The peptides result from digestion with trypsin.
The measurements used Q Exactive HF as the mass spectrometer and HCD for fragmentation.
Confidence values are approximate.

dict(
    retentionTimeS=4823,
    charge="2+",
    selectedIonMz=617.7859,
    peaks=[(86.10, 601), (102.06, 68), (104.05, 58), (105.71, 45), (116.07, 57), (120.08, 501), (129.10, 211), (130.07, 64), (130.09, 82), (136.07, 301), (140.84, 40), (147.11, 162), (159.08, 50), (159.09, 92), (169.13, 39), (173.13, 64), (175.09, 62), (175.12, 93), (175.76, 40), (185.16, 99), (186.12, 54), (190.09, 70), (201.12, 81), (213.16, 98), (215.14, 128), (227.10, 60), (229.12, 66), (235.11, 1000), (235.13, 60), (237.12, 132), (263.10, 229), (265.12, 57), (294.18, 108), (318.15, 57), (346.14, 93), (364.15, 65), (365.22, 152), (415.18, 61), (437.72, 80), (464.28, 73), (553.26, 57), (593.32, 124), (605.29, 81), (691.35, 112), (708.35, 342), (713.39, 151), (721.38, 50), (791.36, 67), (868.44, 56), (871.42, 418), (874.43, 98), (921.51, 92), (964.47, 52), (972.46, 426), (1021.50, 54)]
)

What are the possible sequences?
DFTYDEVAFK
P(correct): 99%

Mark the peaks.
y1 at 147.11; y2 at 294.18; y3 at 365.22; y4 at 464.28; y5 at 593.32; y6 at 708.35; y7 at 871.42; y8 at 972.46; b2 at 263.10; b3 at 364.15; y1-H2O at 129.10; y1-NH3 at 130.09; b3-H2O at 346.14; a2 at 235.11; int(EV-CO) at 201.12; int(EV) at 229.12; int(TY-CO) at 237.12; int(TY) at 265.12; int(DEVA) at 415.18; imm E at 102.06; imm F at 120.08; imm Y at 136.07

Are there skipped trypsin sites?
It has none.

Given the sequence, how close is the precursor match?
The m/z calculates to 617.7850, so the error is +1.5 ppm.